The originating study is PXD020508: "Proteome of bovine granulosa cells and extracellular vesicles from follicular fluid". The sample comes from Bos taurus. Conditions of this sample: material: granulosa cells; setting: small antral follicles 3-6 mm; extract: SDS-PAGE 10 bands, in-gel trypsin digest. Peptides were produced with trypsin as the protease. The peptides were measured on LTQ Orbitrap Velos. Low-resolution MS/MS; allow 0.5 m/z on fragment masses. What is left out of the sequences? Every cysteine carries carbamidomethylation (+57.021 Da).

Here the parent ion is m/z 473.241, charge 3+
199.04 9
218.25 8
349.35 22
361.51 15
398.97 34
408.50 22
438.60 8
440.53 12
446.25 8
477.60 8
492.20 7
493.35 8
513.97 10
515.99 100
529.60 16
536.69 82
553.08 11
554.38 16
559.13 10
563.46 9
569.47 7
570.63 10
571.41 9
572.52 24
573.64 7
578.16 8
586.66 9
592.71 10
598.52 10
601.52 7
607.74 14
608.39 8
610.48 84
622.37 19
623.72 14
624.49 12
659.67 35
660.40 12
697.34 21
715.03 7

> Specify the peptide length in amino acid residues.
The peptide is 14 residues long.

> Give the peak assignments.
ion	m/z
y6+	622.37
y7++ +V	361.51
y11++	554.38
b5+	569.47
b7+ +GA	697.34
b7++	349.35
b8++ +V	398.97
b10++ +M[Oxidation]S	515.99
b11++ +L	572.52
b12++ +A	607.74
b11-H2O++	563.46

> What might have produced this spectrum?
RPGEEGAVM[Oxidation]SLAGK 99%

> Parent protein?
Mitochondrial import receptor subunit TOM40 homolog (TOMM40, Q1LZB5), residues 240 to 253.